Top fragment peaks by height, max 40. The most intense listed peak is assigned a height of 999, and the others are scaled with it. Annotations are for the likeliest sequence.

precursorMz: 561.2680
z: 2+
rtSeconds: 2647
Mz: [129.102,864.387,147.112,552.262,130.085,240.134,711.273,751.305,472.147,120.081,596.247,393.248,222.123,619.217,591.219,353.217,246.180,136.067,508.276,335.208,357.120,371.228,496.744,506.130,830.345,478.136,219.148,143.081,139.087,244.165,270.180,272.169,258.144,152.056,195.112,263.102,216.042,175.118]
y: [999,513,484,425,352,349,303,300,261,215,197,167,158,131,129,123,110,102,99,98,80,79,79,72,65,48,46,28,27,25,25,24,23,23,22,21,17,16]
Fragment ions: 129.10 (y1-H2O), 864.39 (y6), 147.11 (y1), 552.26 (precursor-H2O++), 130.09 (y1-NH3), 240.13 (b2-H2O), 711.27 (b5-H2O), 751.31 (y5), 472.15 (internal LY(ph)D), 120.08 (imm. F), 596.25 (b4-H2O), 393.25 (y3), 619.22 (internal LY(ph)DF), 353.22 (b3-H2O), 246.18 (y2), 508.28 (y4), 357.12 (internal LY(ph)), 371.23 (b3), 496.74 (y7++), 506.13 (internal Y(ph)DF), 258.14 (b2), 263.10 (internal DF), 216.04 (imm. Y(ph))
Best candidate: EKLY(ph)DFVK
P(correct): 99%
Precursor error: +0.8 ppm; Intensity explained: 87%; Bond coverage: 7 of 7; Species: Homo sapiens; Observed mass: 1120.521 Da; Order not shown by the fragments: none

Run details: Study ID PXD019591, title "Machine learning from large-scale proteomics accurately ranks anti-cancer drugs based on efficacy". Taxonomy: Homo sapiens. Recorded for this sample: material: cancer cell line. Protease for the digest: trypsin. Instrument used: Q Exactive Plus.